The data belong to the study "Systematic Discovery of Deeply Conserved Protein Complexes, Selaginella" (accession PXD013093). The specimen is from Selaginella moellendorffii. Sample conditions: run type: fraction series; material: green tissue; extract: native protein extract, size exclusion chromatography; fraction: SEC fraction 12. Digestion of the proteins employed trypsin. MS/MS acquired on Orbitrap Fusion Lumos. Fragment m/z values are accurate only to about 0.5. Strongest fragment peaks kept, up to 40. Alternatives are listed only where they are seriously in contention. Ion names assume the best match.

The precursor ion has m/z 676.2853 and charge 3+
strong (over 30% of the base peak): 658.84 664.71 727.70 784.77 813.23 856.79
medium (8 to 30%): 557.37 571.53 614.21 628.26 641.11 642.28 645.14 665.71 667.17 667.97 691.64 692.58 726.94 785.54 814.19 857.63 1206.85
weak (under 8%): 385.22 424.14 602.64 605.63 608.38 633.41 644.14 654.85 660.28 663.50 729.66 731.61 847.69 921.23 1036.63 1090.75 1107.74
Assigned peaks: b4-18 (385.22) | y16(3+) (571.53) | y10(2+) (605.63) | b7-18 (628.26) | y18(3+) (633.41) | y11(2+) (641.11) | y12(2+) (691.64) | y13(2+) (726.94) | y14(2+) (784.77) | y15(2+) (813.23) | y16(2+) (856.79) | y17(2+) (921.23)
First choice: EGESGDATAM[Oxidation]EGVEEKDEK
Certainty: strong
Modifications: oxidation on M10
Elemental formula: C79H127N21O39S
Mass error: +1.0 ppm
Intensity explained: 44%
Order not fixed by the main ion series: M10-K19